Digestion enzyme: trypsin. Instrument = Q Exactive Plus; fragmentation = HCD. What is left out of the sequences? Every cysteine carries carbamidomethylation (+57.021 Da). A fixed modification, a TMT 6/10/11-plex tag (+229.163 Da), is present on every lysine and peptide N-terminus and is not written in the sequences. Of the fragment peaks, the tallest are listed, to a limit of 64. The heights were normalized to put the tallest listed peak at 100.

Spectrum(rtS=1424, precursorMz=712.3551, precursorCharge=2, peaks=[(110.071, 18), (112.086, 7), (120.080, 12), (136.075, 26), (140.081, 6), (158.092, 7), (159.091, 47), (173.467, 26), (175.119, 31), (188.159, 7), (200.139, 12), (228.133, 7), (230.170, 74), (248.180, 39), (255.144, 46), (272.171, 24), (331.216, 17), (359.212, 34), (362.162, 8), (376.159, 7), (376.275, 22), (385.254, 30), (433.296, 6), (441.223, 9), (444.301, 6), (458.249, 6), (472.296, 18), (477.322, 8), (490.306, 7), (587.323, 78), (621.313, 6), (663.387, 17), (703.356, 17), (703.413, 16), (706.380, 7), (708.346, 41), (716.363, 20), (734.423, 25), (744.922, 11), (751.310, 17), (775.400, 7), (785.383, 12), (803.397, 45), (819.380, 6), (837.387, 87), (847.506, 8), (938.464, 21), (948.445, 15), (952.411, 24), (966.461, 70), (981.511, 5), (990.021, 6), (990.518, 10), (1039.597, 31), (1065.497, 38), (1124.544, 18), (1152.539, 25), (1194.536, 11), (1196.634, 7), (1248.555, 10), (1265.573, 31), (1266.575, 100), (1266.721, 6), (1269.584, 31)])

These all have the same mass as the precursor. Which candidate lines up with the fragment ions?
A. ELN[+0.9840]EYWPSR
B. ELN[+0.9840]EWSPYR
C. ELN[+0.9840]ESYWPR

Candidate C. Matched fragment ions of the b and y series: 9 for A, 9 for B and 15 for C.

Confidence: almost certain
Ions assigned: 175.119 = y1 | 272.171 = y2 | 458.249 = y3 | 621.313 = y4 | 708.346 = y5 | 837.387 = y6 | 952.411 = y7 | 1065.497 = y8 | 359.212 = b1 | 472.296 = b2 | 587.323 = b3 | 716.363 = b4 | 803.397 = b5 | 966.461 = b6 | 1152.539 = b7 | 158.092 = y1-NH3 | 255.144 = y2-NH3 | 441.223 = y3-NH3 | 819.380 = y6-H2O | 785.383 = b5-H2O | 948.445 = b6-H2O | 331.216 = a1 | 444.301 = a2 | 775.400 = a5 | 938.464 = a6 | 1124.544 = a7 | 703.356 = precursor-H2O 2+ | 112.086 = imm R-NH3 | 136.075 = imm Y | 159.091 = imm W | 230.170 = intact tag